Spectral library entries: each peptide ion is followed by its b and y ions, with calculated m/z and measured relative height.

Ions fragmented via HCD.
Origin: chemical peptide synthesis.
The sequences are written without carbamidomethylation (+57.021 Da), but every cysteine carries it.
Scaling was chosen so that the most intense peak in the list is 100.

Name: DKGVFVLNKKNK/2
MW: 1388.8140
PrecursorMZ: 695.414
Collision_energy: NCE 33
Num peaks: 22
147.113 20 y1
244.129 40 b2
261.156 43 y2
301.151 28 b3
389.251 18 y3
400.219 25 b4
517.346 12 y4
547.287 13 b5
565.340 17 b10^2+
573.853 24 y10^2+
622.362 16 b11^2+
631.389 32 y5
637.901 15 y11^2+
646.356 16 b6
744.473 42 y6
759.440 8 b7
843.541 34 y7
990.609 100 y8
1001.578 7 b9
1089.678 15 y9
1129.673 21 b10
1146.699 54 y10

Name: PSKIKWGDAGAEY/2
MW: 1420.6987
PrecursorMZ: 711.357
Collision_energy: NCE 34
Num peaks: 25
182.081 100 y1
185.092 35 b2
311.124 13 y2
313.187 76 b3
382.161 3 y3
426.271 74 b4
456.751 8 b8^2+
492.269 6 b9^2+
510.219 3 y5
520.780 24 b10^2+
554.366 13 b5
556.298 39 b11^2+
619.314 3 y11^2+
620.820 16 b12^2+
740.445 11 b6
868.347 6 y8
912.494 11 b8
983.531 10 b9
996.442 21 y9
1040.552 10 b10
1109.526 11 y10
1111.589 29 b11
1237.621 5 y11
1240.632 11 b12
1324.653 10 y12

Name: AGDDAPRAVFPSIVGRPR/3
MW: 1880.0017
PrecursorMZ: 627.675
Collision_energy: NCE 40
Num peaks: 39
129.066 41 b2
175.119 51 y1
214.640 3 y3^2+
243.151 10 y4^2+
244.093 34 b3
272.172 65 y2
292.685 31 y5^2+
342.159 8 b7^2+
349.227 19 y6^2+
359.120 38 b4
377.678 23 b8^2+
392.743 10 y7^2+
427.212 8 b9^2+
430.157 12 b5
441.269 100 y8^2+
485.294 72 y4
500.746 3 b10^2+
514.804 33 y9^2+
549.272 2 b11^2+
564.338 10 y10^2+
584.363 87 y5
599.856 28 y11^2+
683.311 25 b7
697.447 26 y6
754.348 45 b8
761.952 11 y14^2+
784.479 42 y7
805.426 3 b16^2+
819.465 6 y15^2+
853.416 71 b9
853.952 3 b17^2+
876.979 3 y16^2+
881.532 54 y8
905.490 5 y17^2+
1000.485 68 b10
1028.600 10 y9
1127.668 2 y10
1184.569 21 b12
1297.654 3 b13

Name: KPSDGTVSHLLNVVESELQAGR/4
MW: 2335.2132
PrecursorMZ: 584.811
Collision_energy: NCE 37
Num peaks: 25
175.119 11 y1
226.155 6 b2
232.140 14 y2
272.664 2 y5^2+
303.178 29 y3
428.214 2 b4
431.236 47 y4
455.225 28 b9^2+
511.767 39 b10^2+
544.320 43 y5
568.309 24 b11^2+
586.283 3 b6
625.330 100 b12^2+
673.363 14 y6
674.865 63 b13^2+
675.352 54 y19^3+
685.352 4 b7
724.399 12 b14^2+
760.395 39 y7
772.384 7 b8
788.920 5 b15^2+
889.437 45 y8
909.442 9 b9
1022.527 5 b10
1135.611 4 b11

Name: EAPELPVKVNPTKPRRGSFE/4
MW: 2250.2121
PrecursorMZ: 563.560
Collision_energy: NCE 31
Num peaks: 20
148.060 6 y1
201.087 6 b2
392.216 2 y10^3+
463.253 2 y12^3+
505.951 7 y13^3+
538.974 3 y14^3+
539.301 3 b10^2+
571.325 100 y15^3+
587.820 19 y10^2+
609.020 48 y16^3+
644.841 17 y11^2+
652.034 18 y17^3+
653.037 3 b18^3+
684.385 56 y18^3+
694.376 18 y12^2+
708.064 2 y19^3+
758.423 19 y13^2+
807.957 7 y14^2+
856.484 22 y15^2+
913.026 3 y16^2+

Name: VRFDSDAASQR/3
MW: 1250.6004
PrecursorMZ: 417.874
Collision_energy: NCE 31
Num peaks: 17
175.119 29 y1
195.608 3 y3^2+
231.127 3 y4^2+
256.177 6 b2
259.640 4 b4^2+
303.178 12 y2
360.669 4 b6^2+
390.210 100 y3
396.188 2 b7^2+
403.245 2 b3
461.247 74 y4
518.272 22 b4
532.284 24 y5
605.304 12 b5
720.331 75 b6
791.368 21 b7
862.405 2 b8

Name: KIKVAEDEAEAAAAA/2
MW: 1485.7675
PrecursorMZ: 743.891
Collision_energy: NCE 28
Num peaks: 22
161.092 25 y2
232.129 12 y3
242.186 9 b2
303.166 6 y4
370.281 5 b3
374.203 3 y5
469.350 7 b4
492.772 11 b9^2+
540.387 9 b5
557.293 31 b10^2+
592.812 72 b11^2+
628.330 100 b12^2+
663.849 96 b13^2+
669.429 5 b6
699.367 43 b14^2+
784.456 9 b7
913.499 9 b8
984.536 14 b9
1113.579 13 b10
1184.616 13 b11
1255.653 14 b12
1326.690 7 b13

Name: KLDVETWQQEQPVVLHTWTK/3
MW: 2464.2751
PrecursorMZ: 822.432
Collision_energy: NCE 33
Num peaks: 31
147.113 10 y1
242.186 5 b2
248.160 13 y2
336.677 2 y5^2+
357.213 11 b3
434.240 12 y3
436.729 10 b7^2+
442.753 4 y7^2+
456.282 15 b4
500.759 7 b8^2+
535.287 26 y4
540.814 26 y9^2+
564.788 7 b9^2+
585.324 21 b5
669.364 5 y11^2+
672.346 35 y5
686.372 34 b6
785.430 32 y6
797.423 1 y13^2+
872.451 35 b7
884.499 34 y7
983.567 14 y8
1000.510 31 b8
1080.620 100 y9
1112.555 5 y18^2+
1128.568 15 b9
1208.679 4 y10
1257.611 13 b10
1337.721 7 y11
1385.670 8 b11
1465.780 2 y12

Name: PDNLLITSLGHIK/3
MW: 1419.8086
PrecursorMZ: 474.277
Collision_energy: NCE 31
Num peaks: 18
147.113 8 y1
213.087 10 b2
260.197 10 y2
284.184 4 y5^2+
327.130 59 b3
327.700 6 y6^2+
378.224 9 y7^2+
397.256 12 y3
434.766 1 y8^2+
440.214 100 b4
454.277 46 y4
553.298 78 b5
567.361 36 y5
654.393 69 y6
666.382 11 b6
755.441 97 y7
868.525 19 y8
981.609 3 y9

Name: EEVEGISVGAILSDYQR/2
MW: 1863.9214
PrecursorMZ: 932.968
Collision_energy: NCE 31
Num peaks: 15
175.119 7 y1
259.092 25 b2
358.161 10 b3
466.241 15 y3
544.225 7 b5
668.300 13 y5
781.384 24 y6
894.468 18 y7
965.505 17 y8
1022.527 100 y9
1121.595 35 y10
1208.627 72 y11
1321.711 11 y12
1378.733 30 y13
1507.775 11 y14